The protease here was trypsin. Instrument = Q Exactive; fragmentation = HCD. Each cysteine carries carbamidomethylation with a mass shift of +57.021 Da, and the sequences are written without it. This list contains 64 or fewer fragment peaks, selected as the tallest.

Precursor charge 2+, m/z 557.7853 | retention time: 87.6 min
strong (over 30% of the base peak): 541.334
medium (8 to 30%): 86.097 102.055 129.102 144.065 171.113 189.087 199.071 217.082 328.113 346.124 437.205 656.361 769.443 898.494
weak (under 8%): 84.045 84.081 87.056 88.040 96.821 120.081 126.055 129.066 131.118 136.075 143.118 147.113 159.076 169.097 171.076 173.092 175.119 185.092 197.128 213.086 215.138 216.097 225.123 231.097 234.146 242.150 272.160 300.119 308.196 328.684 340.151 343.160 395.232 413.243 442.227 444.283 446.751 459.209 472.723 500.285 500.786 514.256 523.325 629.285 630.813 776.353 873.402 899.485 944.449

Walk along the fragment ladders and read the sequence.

The uncharged mass of the precursor at m/z 557.7853 (2+) is 1113.556 Da.

y-ion series, C-terminus onward, starting at 19.018 (water plus a proton):
y1 147.113: +128.095 = K
y2 234.146: +87.033 = S
y4 444.283: +210.137 = a gap consistent with L/I + P
y5 541.334: +97.051 = P
y6 656.361: +115.027 = D
y7 769.443: +113.082 = L/I
y8 898.494: +129.051 = E
From the end of the y ladder to the whole peptide (MH+): 216.07 = a gap consistent with D + T, or E + S

b ladder, read from the N-terminal end, beginning with a proton (1.007):
b2 217.082: +216.075 = a gap consistent with D + T, or E + S
b3 346.124: +129.042 = E
b4 459.209: +113.085 = L/I

These steps get as far as [216.075 Da]ELDP[210.137 Da]SK, leaving the gaps open. Read L as L or I.

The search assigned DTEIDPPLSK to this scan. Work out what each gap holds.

216.075: DT, 216.075 by calculation
210.137: PL, 210.137 by calculation
Its calculated mass is 1113.555 Da, and the precursor gives 1113.556.

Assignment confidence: firm, 99%
Fragment assignments:
| m/z | ion |
|---|---|
| 84.045 | imm. E-18 |
| 84.081 | imm. K-17 |
| 86.097 | imm. L/I |
| 88.040 | a1 |
| 102.055 | imm. E |
| 129.102 | y1-18 |
| 147.113 | y1 |
| 185.092 | internal DP-28 |
| 189.087 | a2 |
| 199.071 | b2-18 |
| 213.086 | internal DP |
| 217.082 | b2 |
| 231.097 | internal TE |
| 234.146 | y2 |
| 308.196 | internal PPL |
| 328.113 | b3-18 |
| 328.684 | y6^2 |
| 346.124 | b3 |
| 395.232 | internal PPLS |
| 444.283 | y4 |
| 459.209 | b4 |
| 523.325 | y5-18 |
| 541.334 | y5 |
| 656.361 | y6 |
| 769.443 | y7 |
| 898.494 | y8 |